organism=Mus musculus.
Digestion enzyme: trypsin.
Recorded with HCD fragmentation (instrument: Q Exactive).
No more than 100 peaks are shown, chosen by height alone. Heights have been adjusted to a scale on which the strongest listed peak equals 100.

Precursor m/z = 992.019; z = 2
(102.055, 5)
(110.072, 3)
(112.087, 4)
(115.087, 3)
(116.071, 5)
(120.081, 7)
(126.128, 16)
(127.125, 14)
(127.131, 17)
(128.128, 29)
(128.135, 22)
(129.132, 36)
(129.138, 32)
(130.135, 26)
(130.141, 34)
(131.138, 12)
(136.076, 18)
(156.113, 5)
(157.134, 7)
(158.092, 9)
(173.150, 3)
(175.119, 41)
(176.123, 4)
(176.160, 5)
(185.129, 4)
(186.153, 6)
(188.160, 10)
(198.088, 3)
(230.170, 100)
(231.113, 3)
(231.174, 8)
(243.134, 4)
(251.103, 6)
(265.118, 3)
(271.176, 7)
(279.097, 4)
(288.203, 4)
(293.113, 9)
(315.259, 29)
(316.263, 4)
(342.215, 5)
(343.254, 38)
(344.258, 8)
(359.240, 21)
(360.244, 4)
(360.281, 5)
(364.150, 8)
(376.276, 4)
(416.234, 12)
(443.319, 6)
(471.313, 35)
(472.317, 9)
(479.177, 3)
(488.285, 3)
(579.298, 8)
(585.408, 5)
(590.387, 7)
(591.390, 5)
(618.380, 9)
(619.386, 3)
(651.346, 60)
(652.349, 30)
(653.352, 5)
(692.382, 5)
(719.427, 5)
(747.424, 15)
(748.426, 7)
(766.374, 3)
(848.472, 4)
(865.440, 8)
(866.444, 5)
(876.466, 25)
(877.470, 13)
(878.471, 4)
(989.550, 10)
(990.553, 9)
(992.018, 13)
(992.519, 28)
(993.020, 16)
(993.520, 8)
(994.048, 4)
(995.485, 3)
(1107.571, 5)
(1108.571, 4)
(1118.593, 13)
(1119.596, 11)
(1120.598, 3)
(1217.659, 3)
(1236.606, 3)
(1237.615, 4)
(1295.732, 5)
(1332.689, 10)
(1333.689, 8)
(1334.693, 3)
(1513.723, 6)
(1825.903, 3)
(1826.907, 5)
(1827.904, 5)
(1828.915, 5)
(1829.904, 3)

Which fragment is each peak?
102.055 = Imm-E, 112.087 = Imm-R-NH3, 120.081 = Imm-F, 126.128 = reporter ion, 127.125 = reporter ion, 127.131 = reporter ion, 128.128 = reporter ion, 128.135 = reporter ion, 129.132 = reporter ion, 129.138 = reporter ion, 130.135 = reporter ion, 130.141 = reporter ion, 131.138 = reporter ion, 136.076 = Imm-Y, 157.134 = internal AI-CO, 158.092 = y1-NH3, 175.119 = y1, 176.123 = y1 isotope, 185.129 = internal AI, 230.170 = cleaved tag, 231.174 = cleaved tag isotope, 243.134 = internal EL, 251.103 = internal DY-CO, 265.118 = internal YE-CO, 271.176 = y2-NH3, 279.097 = internal DY, 288.203 = y2, 293.113 = internal YE, 315.259 = a1, 316.263 = a1 isotope, 342.215 = y3-NH3, 343.254 = b1, 344.258 = b1 isotope, 359.240 = y3, 360.244 = y3 isotope, 364.150 = internal YEA, 443.319 = a2, 471.313 = b2, 472.317 = b2 isotope, 479.177 = internal DYEA, 488.285 = y4, 590.387 = a3, 591.390 = a3 isotope, 618.380 = b3, 619.386 = b3 isotope, 651.346 = y5, 652.349 = y5 isotope, 653.352 = y5 2nd isotope, 719.427 = a4, 747.424 = b4, 748.426 = b4 isotope, 766.374 = y6, 848.472 = a5, 865.440 = y7, 866.444 = y7 isotope, 876.466 = b5, 877.470 = b5 isotope, 878.471 = b5 2nd isotope, 989.550 = b6, 990.553 = b6 isotope, 992.018 = p++, 992.519 = p++ isotope, 993.020 = p++ 2nd isotope, 993.520 = p++ 3rd isotope, 1107.571 = y9, 1108.571 = y9 isotope, 1118.593 = b7, 1119.596 = b7 isotope, 1120.598 = b7 2nd isotope, 1217.659 = b8, 1236.606 = y10, 1237.615 = y10 isotope, 1332.689 = b9, 1333.689 = b9 isotope, 1334.693 = b9 2nd isotope

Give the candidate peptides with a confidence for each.
- (+229.16)-LQFEELEVDYEAIR (very strong, 99%)

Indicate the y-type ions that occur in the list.
y1, y2, y3, y4, y5, y6, y7, y9 and y10.